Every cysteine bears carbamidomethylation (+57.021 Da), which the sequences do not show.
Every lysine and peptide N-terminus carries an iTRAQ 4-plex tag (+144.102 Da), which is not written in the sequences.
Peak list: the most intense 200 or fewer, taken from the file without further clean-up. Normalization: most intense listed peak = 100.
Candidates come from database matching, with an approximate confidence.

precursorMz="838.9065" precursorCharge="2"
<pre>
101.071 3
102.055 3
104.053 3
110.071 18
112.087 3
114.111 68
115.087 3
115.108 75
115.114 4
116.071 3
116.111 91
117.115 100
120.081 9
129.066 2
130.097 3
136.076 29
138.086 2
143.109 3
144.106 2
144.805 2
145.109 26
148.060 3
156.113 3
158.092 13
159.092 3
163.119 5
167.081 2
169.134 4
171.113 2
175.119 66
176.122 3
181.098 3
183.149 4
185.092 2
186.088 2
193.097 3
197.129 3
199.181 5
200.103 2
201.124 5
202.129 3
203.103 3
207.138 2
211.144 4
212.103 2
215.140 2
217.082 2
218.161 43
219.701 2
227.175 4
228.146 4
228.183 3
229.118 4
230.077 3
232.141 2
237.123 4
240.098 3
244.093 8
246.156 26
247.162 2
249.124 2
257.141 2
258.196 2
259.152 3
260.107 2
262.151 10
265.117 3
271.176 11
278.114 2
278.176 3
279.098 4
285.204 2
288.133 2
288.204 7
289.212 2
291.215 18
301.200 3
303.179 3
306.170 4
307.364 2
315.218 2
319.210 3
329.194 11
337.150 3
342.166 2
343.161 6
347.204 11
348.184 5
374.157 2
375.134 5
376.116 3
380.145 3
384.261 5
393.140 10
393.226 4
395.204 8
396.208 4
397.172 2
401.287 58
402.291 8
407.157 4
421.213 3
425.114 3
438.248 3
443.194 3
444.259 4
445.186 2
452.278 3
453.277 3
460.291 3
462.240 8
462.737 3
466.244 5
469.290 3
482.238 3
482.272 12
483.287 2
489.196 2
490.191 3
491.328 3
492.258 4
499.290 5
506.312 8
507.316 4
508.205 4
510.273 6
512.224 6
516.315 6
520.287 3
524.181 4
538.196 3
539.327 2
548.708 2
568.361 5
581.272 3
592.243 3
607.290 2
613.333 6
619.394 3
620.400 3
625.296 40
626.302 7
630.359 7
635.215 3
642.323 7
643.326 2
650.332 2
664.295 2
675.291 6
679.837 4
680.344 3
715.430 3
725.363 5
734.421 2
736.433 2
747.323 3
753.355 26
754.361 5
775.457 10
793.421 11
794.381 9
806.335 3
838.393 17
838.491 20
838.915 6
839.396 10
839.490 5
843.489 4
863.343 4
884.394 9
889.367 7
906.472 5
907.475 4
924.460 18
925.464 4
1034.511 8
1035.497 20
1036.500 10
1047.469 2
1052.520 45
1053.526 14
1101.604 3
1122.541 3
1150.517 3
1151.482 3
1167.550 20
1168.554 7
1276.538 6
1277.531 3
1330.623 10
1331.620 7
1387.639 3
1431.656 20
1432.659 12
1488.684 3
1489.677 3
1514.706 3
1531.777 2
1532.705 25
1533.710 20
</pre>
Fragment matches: y1 175.119, y2 288.204, y3 401.287, y4 516.315, y5 630.359, y6 793.421, y7 924.460, y8 1052.520, y9 1167.550, y10 1330.623, y11 1431.656, b1 246.156, b2 347.204, b3 510.273, b4 625.296, b5 753.355, b6 884.394, b7 1047.469, b9 1276.538, y1-NH3 158.092, y2-NH3 271.176, y3-NH3 384.261, y4-NH3 499.290, y5-NH3 613.333, y8-H2O 1034.511, y8-NH3 1035.497, y9-NH3 1150.517, b2-H2O 329.194, b3-H2O 492.258, b4-H2O 607.290, a1 218.161, a2 319.210, a3 482.272, a5 725.363, int(LL-CO) 199.181, int(DL-CO) 201.124, int(LL) 227.175, int(DL) 229.118, int(ND) 230.077, int(TY-CO) 237.123, int(DQ) 244.093, int(QM) 260.107, int(TY) 265.117, int(YN) 278.114, int(YD) 279.098, int(NDL) 343.161, int(DQM) 375.134, int(TYD) 380.145, int(YND) 393.140, int(YDQ) 407.157, int(TYDQ) 508.205, int(MYND) 524.181, int(YDQM) 538.196, immonium Q 101.071, immonium M 104.053, immonium R-NH3 112.087, immonium Y 136.076, intact tag 145.109, reporter ion 114.111, reporter ion 115.108, reporter ion 115.114, reporter ion 116.111, reporter ion 117.115, y1 M+1 176.122, b1 M+1 247.162, y3 M+1 402.291, b4 M+1 626.302, b5 M+1 754.361, y7 M+1 925.464, y8-NH3 M+1 1036.500, y8 M+1 1053.526, y9 M+1 1168.554, b9 M+1 1277.531, y10 M+1 1331.620, y11 M+1 1432.659
Plausible peptides:
  TTYDQMYNDLLR | 0.99
Formula: C70[13C]3H113N18[15N]O24S
Calculated mass: 1675.7998 Da
Precursor mass error: -0.8 ppm
Share of listed intensity explained: 67%
Protein match: RNA polymerase II subunit A C-terminal domain phosphatase SSU72 (Ssu72, Q9CY97)
Protein positions: 59-70
Taxon: Mus musculus
Order taken from the database: none

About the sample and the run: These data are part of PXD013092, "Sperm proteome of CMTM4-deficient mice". Species of origin: Mus musculus. Sample conditions: material: sperm; itraq mix: Cmtm4 knockout and wild type. Proteolysis: trypsin. Acquisition was done on Q Exactive.